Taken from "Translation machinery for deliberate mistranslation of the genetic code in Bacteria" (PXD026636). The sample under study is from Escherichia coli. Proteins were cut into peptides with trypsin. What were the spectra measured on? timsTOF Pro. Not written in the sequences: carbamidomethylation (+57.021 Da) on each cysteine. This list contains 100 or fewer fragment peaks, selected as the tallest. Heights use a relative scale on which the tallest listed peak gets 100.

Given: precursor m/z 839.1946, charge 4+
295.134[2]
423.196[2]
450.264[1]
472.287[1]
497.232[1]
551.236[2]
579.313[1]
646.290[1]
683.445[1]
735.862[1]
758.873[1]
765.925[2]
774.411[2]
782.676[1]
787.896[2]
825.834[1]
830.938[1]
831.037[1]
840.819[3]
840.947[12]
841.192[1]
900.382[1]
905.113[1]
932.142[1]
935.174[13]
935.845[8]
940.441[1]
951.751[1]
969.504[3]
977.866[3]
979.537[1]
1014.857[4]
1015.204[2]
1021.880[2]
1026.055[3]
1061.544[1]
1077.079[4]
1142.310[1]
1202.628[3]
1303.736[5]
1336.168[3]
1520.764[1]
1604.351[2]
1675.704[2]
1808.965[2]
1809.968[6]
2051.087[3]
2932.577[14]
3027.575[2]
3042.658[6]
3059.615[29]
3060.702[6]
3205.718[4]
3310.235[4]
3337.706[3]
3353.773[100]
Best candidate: FFQQPALRDVTIEEFNAVAHELDPIVAKR
Chance of being right: 0.90
Mods: none
Explained intensity: 57%
Backbone bonds with an ion: 8 of 28
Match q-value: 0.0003
Protein's organism: Escherichia coli
Labelled peaks: 683.445 = y6, 1808.965 = y16, 969.504 = y17 2+, 2051.087 = y18, 1026.055 = y18 2+, 935.174 = y25 3+, 977.866 = y26 3+, 3059.615 = y27, 423.196 = b3, 1202.628 = b10, 1336.168 = b23 2+, 3353.773 = p